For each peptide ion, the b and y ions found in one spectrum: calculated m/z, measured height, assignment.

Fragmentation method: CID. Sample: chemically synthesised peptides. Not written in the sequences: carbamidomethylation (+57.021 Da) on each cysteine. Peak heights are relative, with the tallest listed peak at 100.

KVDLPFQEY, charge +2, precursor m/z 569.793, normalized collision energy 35
182.081  12 = y1; 228.171  4 = b2;
277.171  3 = b5(2+); 311.124  10 = y2;
343.198  6 = b3; 414.734  4 = b7(2+);
439.182  10 = y3; 456.282  100 = b4;
479.256  32 = b8(2+); 553.334  10 = b5;
586.251  3 = y4; 683.304  89 = y5;
700.403  12 = b6; 796.388  6 = y6;
828.461  38 = b7; 911.415  2 = y7;
957.504  31 = b8

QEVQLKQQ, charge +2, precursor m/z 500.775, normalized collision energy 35
147.076  5 = y1; 258.108  20 = b2;
275.135  10 = y2; 322.690  10 = y5(2+);
357.177  15 = b3; 363.711  5 = b6(2+);
372.224  13 = y6(2+); 403.230  100 = y3;
427.740  3 = b7(2+); 485.235  5 = b4;
516.314  44 = y4; 598.320  10 = b5;
644.373  27 = y5; 726.414  7 = b6;
743.441  23 = y6; 854.473  7 = b7;
872.484  1 = y7

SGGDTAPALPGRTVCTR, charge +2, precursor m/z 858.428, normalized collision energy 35
317.109  2 = b4; 436.197  2 = y3;
473.748  3 = y8(2+); 489.194  2 = b6;
530.290  3 = y9(2+); 535.266  2 = y4;
614.335  15 = y11(2+); 636.313  4 = y5;
649.854  5 = y12(2+); 657.284  2 = b8;
700.377  100 = y13(2+); 757.891  1 = y14(2+);
770.368  3 = b9; 771.372  2 = b16(2+);
786.402  2 = y15(2+); 814.912  3 = y16(2+);
849.436  22 = y7; 946.489  5 = y8;
1059.573  2 = y9; 1080.543  2 = b12;
1227.663  2 = y11; 1280.659  1 = b14;
1541.738  2 = b16

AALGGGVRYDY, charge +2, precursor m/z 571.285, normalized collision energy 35
182.081  5 = y1; 256.166  7 = b3;
297.108  5 = y2; 313.187  8 = b4;
341.703  1 = b8(2+); 370.208  4 = b5;
386.685  2 = y6(2+); 415.196  1 = y7(2+);
427.230  4 = b6; 443.706  4 = y8(2+);
460.171  7 = y3; 480.749  34 = b10(2+);
500.248  100 = y9(2+); 526.298  14 = b7;
535.767  6 = y10(2+); 616.273  30 = y4;
682.399  14 = b8; 715.341  9 = y5;
772.362  16 = y6; 829.384  31 = y7;
845.463  9 = b9; 886.405  56 = y8;
960.490  21 = b10; 999.489  10 = y9

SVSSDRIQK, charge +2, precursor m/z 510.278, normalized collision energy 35
147.113  4 = y1; 187.108  17 = b2;
272.682  2 = y4(2+); 274.140  5 = b3;
275.171  4 = y2; 373.196  1 = b7(2+);
373.711  5 = y6(2+); 388.255  4 = y3;
417.227  100 = y7(2+); 437.225  2 = b8(2+);
466.762  12 = y8(2+); 476.199  8 = b5;
544.357  30 = y4; 632.300  8 = b6;
659.383  10 = y5; 745.384  15 = b7;
746.416  21 = y6; 833.448  87 = y7;
873.442  34 = b8

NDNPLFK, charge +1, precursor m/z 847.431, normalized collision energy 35
294.181  10 = y2; 344.120  7 = b3;
407.265  5 = y3; 441.173  12 = b4;
504.318  72 = y4; 554.257  14 = b5;
618.361  100 = y5; 701.325  29 = b6;
733.388  7 = y6

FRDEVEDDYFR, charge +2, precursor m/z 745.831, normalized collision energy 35
304.177  6 = b2; 322.187  7 = y2;
324.161  2 = b5(2+); 358.156  2 = y5(2+);
419.204  10 = b3; 472.211  1 = y7(2+);
485.251  90 = y3; 503.709  3 = b8(2+);
548.246  14 = b4; 585.241  2 = b9(2+);
594.246  1 = y9(2+); 600.278  73 = y4;
647.315  6 = b5; 658.775  1 = b10(2+);
672.297  3 = y10(2+); 715.305  19 = y5;
776.357  15 = b6; 844.347  11 = y6;
891.384  77 = b7; 943.416  21 = y7;
1006.411  100 = b8; 1072.458  16 = y8;
1169.475  14 = b9; 1187.485  25 = y9;
1316.543  11 = b10

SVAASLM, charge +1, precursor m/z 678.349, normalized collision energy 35
258.145  3 = b3; 263.142  1 = y2;
329.182  9 = b4; 350.174  4 = y3;
416.214  19 = b5; 421.212  9 = y4;
492.249  26 = y5; 529.298  100 = b6;
591.317  1 = y6

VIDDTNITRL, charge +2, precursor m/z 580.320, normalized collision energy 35
213.160  16 = b2; 288.203  12 = y2;
328.187  6 = b3; 389.251  25 = y3;
416.730  3 = y7(2+); 443.214  4 = b4;
474.243  1 = y8(2+); 502.335  7 = y4;
514.772  100 = b9(2+); 530.785  12 = y9(2+);
544.261  9 = b5; 616.378  9 = y5;
658.304  6 = b6; 717.425  10 = y6;
771.388  12 = b7; 832.452  6 = y7;
872.436  7 = b8; 947.479  66 = y8;
1028.537  4 = b9; 1060.563  1 = y9

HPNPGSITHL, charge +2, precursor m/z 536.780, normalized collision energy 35
235.119  65 = b2; 269.161  18 = y2;
349.162  6 = b3; 370.208  12 = y3;
468.251  71 = y9(2+); 471.233  100 = b9(2+);
703.352  6 = b7; 724.399  82 = y7;
804.400  24 = b8; 838.442  53 = y8;
935.495  24 = y9